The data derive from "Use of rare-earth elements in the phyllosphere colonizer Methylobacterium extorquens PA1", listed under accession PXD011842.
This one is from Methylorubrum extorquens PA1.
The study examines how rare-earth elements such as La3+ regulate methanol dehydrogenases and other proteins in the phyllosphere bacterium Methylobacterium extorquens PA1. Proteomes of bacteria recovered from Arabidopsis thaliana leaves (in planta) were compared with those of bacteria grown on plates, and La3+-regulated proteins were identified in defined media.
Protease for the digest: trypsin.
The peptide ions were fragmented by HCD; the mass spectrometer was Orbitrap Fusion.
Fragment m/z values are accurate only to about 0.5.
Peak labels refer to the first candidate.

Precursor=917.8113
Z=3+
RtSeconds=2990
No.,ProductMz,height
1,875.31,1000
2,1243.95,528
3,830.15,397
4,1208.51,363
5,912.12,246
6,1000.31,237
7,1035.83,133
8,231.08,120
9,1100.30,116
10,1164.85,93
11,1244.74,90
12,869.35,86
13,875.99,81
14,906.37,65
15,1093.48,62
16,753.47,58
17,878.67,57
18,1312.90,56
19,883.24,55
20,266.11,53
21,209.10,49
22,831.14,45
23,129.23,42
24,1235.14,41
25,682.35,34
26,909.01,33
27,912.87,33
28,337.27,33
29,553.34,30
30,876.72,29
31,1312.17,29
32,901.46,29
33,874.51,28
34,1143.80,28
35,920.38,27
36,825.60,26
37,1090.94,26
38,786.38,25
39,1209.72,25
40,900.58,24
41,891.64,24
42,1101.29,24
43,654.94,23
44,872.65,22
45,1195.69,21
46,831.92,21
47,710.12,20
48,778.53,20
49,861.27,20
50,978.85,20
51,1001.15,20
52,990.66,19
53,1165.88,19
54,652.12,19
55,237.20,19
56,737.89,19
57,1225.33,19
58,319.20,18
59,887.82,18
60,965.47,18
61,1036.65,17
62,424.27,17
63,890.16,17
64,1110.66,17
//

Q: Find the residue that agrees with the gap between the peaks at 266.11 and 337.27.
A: Between the peaks lies a gap of 71.16, matching alanine (A), for which the residue mass is 71.04.

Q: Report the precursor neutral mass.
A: Computed: 2750.412 Da. Method: (m/z − 1.00728) × 3.

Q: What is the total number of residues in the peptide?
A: Peptide length = 24 residues.

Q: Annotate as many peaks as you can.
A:
b2+ 266.11
b3+ 337.27
b4+ 424.27
b5+ 553.34
b6+ 682.35
b7+ 753.47
y6+ 778.53
y14++ 830.15
y23-H2O+++ 869.35
y7-NH3+ 874.51
y23+++ 875.31
y15-H2O++ 878.67
y7+ 891.64
parent-H2O+++ 912.12
y17++ 1000.31
y18++ 1035.83
b10+ 1093.48
y19++ 1100.30
b21++ 1143.80
y20++ 1164.85
y21++ 1208.51
y22++ 1243.95
y23++ 1312.17

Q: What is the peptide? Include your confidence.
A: KHASEEAPQDGQLRDVVIIAQYQR (very high)

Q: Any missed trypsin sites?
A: After K1 and R14; 2 in total.

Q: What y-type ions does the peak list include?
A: y6, y7, y14, y17, y18, y19, y20, y21, y22 and y23.

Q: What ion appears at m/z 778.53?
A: For m/z 778.53, the assignment is y6+: the last 6 residues (IAQYQR), charge 1+.